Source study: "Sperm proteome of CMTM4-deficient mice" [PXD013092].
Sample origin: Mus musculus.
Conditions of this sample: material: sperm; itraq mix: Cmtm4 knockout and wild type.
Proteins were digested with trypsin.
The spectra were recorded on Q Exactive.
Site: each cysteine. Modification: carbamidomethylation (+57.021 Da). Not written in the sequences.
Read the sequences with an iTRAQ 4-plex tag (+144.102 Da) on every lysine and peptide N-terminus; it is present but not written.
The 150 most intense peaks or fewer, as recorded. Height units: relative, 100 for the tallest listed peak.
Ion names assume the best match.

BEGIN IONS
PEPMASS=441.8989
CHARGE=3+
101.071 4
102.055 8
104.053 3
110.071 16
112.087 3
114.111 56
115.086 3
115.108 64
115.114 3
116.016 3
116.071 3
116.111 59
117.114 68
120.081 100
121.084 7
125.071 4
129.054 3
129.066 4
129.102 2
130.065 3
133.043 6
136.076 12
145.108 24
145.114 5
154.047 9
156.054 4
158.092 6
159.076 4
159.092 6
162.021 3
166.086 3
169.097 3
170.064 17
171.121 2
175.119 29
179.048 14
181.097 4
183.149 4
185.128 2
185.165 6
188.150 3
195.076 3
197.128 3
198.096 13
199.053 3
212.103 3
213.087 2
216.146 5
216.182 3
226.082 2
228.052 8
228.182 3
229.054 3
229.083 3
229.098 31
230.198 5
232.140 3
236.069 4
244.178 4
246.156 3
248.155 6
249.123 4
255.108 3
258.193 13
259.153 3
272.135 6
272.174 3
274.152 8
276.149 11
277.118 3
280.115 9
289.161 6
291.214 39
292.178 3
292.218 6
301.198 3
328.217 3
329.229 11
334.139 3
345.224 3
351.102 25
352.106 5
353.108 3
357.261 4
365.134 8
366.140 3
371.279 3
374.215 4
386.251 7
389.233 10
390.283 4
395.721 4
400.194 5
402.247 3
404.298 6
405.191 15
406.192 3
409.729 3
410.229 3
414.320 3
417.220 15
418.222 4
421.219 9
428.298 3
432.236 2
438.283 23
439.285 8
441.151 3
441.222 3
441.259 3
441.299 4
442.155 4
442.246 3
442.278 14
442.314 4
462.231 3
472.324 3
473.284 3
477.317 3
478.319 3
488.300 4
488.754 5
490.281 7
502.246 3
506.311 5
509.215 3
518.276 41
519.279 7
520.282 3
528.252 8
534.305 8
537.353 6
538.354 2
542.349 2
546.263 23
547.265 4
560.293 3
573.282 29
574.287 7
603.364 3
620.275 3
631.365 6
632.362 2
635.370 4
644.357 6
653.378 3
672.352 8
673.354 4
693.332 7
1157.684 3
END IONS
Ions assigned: y1 175.119, y2 289.161, y3 417.220, y4 546.263, y5 693.332, b1 276.149, b2 389.233, b3 518.276, b4 631.365, y1-NH3 158.092, y2-NH3 272.135, y3-NH3 400.194, y4-H2O 528.252, a1 248.155, a3 490.281, a4 603.364, immonium Q 101.071, immonium E 102.055, immonium M 104.053, immonium R-NH3 112.087, immonium F 120.081, cleaved tag 145.108, reporter 114.111, reporter 115.108, reporter 115.114, reporter 116.111, reporter 117.114, immonium F M+1 121.084, y3 M+1 418.222, b3 M+1 519.279, b3 M+2 520.282, y4 M+1 547.265
Shortlist:
#1 MLELFEQNR, firm
PTMs: only the fixed ones; Monoisotopic mass: 1322.6775 Da; Matched intensity: 47%; Source protein: Thymidine kinase 2, mitochondrial (Tk2, Q9R088); Neutral mass: 1322.675 Da